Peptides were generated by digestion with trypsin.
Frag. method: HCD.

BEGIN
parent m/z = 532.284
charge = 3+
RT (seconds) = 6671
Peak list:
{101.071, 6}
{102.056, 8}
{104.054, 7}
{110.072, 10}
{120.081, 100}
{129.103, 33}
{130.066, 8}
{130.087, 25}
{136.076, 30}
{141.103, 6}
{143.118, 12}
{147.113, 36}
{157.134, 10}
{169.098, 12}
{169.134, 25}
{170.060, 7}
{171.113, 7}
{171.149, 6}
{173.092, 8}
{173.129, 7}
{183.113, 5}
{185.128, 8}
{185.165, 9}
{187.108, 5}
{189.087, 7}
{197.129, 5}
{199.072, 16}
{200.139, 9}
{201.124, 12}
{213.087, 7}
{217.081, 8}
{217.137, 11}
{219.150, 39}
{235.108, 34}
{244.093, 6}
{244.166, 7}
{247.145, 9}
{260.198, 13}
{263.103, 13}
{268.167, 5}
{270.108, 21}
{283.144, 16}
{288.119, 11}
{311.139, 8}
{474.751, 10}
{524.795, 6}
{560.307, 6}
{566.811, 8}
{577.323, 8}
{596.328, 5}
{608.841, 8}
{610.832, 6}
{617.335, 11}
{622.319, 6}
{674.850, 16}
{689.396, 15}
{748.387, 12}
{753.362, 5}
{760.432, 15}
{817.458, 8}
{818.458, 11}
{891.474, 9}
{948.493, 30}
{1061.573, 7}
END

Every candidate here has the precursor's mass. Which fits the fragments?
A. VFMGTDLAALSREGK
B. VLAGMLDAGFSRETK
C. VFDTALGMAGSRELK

VFDTALGMAGSRELK, choice C. b and y ions matched in the spectrum: 6 for A, 2 for B and 13 for C.

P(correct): 0.99
What each peak is: 120.081 immonium F, 219.150 a2, 147.113 y1, 235.108 internal-FD-CO, 129.103 y1-H2O, 948.493 y9, 130.087 y1-NH3, 270.108 internal-DTA-H2O, 674.850 y13++, 199.072 internal-DT-H2O, 760.432 y7, 689.396 y6, 263.103 internal-FD, 260.198 y2, 143.118 internal-LG-CO, 748.387 y14++, 617.335 y12++, 288.119 internal-DTA, 157.134 internal-AL-CO, 474.751 y9++, 247.145 b2, 891.474 y8, 566.811 y11++, 185.128 internal-AL, 102.056 immonium E, 217.081 internal-DT, 173.092 internal-TA, 104.054 immonium M, 1061.573 y10, 171.113 internal-LG, 189.087 internal-DT-CO